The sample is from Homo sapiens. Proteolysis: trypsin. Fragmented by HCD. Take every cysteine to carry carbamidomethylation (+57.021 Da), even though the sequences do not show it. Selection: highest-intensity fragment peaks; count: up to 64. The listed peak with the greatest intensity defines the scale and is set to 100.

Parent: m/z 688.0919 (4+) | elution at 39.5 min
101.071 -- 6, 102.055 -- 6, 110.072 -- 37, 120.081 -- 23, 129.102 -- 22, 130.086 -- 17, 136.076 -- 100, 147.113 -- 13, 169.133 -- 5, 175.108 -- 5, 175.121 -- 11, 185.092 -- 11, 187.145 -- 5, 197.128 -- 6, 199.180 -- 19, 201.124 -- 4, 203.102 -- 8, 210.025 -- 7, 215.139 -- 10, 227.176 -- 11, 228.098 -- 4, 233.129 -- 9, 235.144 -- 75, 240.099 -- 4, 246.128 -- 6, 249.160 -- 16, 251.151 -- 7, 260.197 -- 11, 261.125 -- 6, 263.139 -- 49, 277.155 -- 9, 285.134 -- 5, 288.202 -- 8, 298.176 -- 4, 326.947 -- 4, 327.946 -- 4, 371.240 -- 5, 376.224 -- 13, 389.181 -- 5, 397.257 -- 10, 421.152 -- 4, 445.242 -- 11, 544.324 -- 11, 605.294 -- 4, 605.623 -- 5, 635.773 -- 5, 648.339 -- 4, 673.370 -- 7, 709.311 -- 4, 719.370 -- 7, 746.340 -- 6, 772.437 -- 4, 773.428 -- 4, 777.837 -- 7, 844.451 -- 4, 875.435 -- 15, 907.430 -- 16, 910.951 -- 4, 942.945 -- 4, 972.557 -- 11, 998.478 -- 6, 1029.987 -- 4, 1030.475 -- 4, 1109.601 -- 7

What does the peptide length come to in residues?
A total of 23 residues.

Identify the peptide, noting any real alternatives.
VYLLTTSSAPYCM[Oxidation]HHSLVEFHLK
Confidence: firm, 99%

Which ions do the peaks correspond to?
147.113: y1, 260.197: y2, 397.257: y3, 544.324: y4, 673.370: y5, 772.437: y6, 972.557: y8, 1109.601: y9, 907.430: y14++, 605.294: y14+++, 942.945: y15++, 1029.987: y17++, 263.139: b2, 376.224: b3, 129.102: y1-H2O, 130.086: y1-NH3, 875.435: y14-CH4SO++, 910.951: y15-CH4SO++, 235.144: a2, 175.108: internal TT-CO, 185.092: internal TT-H2O, 187.145: internal LT-CO, 197.128: internal LT-H2O, 199.180: internal LL-CO, 201.124: internal SL, 203.102: internal TT, 215.139: internal LT, 227.176: internal LL, 233.129: internal PY-CO, 249.160: internal YL-CO, 251.151: internal HL, 261.125: internal PY, 277.155: internal YL, 285.134: internal FH, 421.152: internal PYC, 102.055: immonium E, 110.072: immonium H, 120.081: immonium F, 136.076: immonium Y, 605.623: y14+++ iso1

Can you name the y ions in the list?
y1, y2, y3, y4, y5, y6, y8, y9, y14, y15 and y17.

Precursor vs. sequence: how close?
With a calculated m/z of 688.0924, the error comes to -0.7 ppm.

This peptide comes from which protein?
Phospholipase A1 member A (PLA1A, Q53H76), residues 326 to 348.

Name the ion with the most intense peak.
m/z 136.076 is labelled immonium Y, which refers to the immonium ion of tyrosine.